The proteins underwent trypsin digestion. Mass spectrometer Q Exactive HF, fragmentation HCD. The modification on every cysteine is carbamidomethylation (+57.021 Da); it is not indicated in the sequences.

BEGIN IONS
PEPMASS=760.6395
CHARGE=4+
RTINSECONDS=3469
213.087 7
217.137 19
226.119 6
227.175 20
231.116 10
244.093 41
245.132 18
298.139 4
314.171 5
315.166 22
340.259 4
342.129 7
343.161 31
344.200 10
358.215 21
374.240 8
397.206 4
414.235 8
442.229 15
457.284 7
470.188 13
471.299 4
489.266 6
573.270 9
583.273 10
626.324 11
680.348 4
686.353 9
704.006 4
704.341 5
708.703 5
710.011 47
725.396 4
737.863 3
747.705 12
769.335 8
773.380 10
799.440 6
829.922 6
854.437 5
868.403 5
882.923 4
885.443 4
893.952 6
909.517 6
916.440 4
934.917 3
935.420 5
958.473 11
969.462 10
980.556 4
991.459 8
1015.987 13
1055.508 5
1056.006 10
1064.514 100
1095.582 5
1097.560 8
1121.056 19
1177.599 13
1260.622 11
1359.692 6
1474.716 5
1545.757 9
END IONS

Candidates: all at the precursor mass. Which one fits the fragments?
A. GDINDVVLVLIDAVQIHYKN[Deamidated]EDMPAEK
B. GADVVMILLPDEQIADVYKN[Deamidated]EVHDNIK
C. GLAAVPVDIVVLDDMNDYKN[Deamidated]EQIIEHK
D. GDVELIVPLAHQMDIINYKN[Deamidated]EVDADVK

Chosen: B (GADVVMILLPDEQIADVYKN[Deamidated]EVHDNIK).

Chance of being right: 99%
Peak annotations:
y(3): 374.240
y(4): 489.266
y(5): 626.324
y(6): 725.396
y(7): 854.437
y(8): 969.462
y(9): 1097.560
y(10): 1260.622
y(11): 1359.692
y(11)^2: 680.348
y(12): 1474.716
y(12)^2: 737.863
y(13): 1545.757
y(13)^2: 773.380
y(14)^2: 829.922
y(15)^2: 893.952
y(16)^2: 958.473
y(17)^2: 1015.987
y(18)^2: 1064.514
y(18)^3: 710.011
y(19)^2: 1121.056
y(19)^3: 747.705
y(20)^2: 1177.599
b(3): 244.093
b(4): 343.161
b(5): 442.229
b(6): 573.270
b(7): 686.353
b(8): 799.440
y(15)-NH3^2: 885.443
y(18)-H2O^2: 1055.508
y(18)-NH3^2: 1056.006
a(4): 315.166
a(5): 414.235
int. PD: 213.087
int. MI-CO: 217.137
int. IL: 227.175
int. VM: 231.116
int. MI: 245.132
int. DVV: 314.171
int. ILL: 340.259
int. PDE: 342.129
int. VMI: 344.200
int. MIL: 358.215
int. VMIL: 457.284
int. PDEQ: 470.188
int. MILL: 471.299
int. PDEQI: 583.273